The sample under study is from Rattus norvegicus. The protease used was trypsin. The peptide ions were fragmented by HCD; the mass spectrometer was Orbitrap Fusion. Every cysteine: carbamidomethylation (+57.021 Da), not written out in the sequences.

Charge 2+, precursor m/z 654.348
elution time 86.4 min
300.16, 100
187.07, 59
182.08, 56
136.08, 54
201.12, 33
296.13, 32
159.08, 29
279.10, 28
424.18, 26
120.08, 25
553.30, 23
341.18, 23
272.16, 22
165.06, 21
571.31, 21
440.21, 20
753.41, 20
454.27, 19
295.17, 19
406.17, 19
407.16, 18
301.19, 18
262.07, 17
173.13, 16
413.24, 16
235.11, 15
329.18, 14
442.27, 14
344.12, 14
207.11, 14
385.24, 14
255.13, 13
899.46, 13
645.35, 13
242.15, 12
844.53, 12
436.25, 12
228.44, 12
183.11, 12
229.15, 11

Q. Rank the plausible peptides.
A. DALLSALSIQNY
Match probability: 99%

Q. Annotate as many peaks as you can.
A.
- 136.08: immonium Y
- 159.08: a2
- 173.13: internal-LS-CO
- 182.08: y1
- 183.11: internal-LS-H2O
- 187.07: b2
- 201.12: internal-LS
- 242.15: internal-IQ
- 272.16: a3
- 279.10: y2-NH3
- 296.13: y2
- 300.16: b3
- 329.18: internal-SIQ
- 385.24: a4
- 406.17: y3-H2O
- 407.16: y3-NH3
- 413.24: b4
- 424.18: y3
- 442.27: internal-LSIQ
- 553.30: b6-H2O
- 571.31: b6
- 645.35: prec-H2O²⁺
- 753.41: b8-H2O

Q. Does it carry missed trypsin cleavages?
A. There are none.

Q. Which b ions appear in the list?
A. b2, b3, b4 and b6.

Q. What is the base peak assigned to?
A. The identity of the m/z 300.16 peak is b3: the first 3 residues (DAL), charge 1+.

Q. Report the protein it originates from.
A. Spectrin beta chain (Sptbn1, A6JQC5), residues 949 to 960.